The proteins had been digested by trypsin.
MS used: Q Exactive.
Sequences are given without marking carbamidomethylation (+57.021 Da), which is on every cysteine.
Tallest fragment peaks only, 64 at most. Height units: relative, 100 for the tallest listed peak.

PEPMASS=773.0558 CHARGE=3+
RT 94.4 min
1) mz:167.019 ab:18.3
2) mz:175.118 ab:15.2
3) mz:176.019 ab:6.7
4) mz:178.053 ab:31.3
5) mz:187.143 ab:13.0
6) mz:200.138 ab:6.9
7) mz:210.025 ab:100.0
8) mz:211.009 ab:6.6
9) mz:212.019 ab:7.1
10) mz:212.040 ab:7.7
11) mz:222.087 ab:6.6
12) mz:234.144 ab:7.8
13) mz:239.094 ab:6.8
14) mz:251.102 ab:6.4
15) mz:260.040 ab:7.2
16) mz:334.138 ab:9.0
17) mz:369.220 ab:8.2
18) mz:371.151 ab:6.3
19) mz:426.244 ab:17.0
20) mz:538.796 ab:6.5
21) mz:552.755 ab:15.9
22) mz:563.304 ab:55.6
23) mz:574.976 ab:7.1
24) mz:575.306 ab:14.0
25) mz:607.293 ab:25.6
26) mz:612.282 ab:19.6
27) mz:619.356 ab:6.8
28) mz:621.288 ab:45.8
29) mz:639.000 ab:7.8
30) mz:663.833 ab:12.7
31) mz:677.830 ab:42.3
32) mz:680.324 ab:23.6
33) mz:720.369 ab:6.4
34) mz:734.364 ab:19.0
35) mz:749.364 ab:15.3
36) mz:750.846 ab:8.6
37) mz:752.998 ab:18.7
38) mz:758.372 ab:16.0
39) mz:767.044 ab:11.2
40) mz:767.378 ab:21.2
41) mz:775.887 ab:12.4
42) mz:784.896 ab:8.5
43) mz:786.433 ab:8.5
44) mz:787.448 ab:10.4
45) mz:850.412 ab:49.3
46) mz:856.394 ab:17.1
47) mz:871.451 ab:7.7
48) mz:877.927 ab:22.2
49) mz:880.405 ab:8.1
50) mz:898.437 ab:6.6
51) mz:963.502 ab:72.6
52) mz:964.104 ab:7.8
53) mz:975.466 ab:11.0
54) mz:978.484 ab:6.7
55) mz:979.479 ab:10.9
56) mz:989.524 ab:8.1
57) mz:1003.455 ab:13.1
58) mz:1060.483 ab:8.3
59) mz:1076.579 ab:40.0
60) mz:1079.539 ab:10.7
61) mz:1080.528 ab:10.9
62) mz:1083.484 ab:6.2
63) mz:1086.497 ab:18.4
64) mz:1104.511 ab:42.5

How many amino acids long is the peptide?
Length: 20 residues.

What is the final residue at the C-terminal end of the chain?
Arginine, symbol R.

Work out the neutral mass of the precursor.
Subtract 1.00728 from the m/z and multiply the result by 3: 2316.146 Da.

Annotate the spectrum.
175.118: y1 +R
369.220: y3 +PP
426.244: y4 +G
563.304: y5 +H
749.364: y7 +AD
850.412: y8 +T
963.502: y9 +L
1076.579: y10 +L
538.796: y10(2+)
856.394: b7
1003.455: b8 +F
1104.511: b9 +T
552.755: b9(2+)
621.288: b10(2+) +H
677.830: b11(2+) +L
734.364: b12(2+) +L
784.896: b13(2+) +T
877.927: b15(2+) +AD
1086.497: b9-18
612.282: b10-18(2+)
775.887: b13-18(2+)
975.466: a8
767.044: prec-18(3+)
767.378: prec-17(3+)

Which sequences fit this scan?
{"CEDRPVVFTHLLTADHGPPR": "confident, 99%"}

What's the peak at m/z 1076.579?
The signal at m/z 1076.579 corresponds to y10, namely the last 10 residues (LLTADHGPPR), charge 1+.

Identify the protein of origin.
UPF0598 protein C8orf82 (C8orf82, Q6P1X6, Homo sapiens), residues 107 to 126.

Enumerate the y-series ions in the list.
y1, y3, y4, y5, y7, y8, y9 and y10.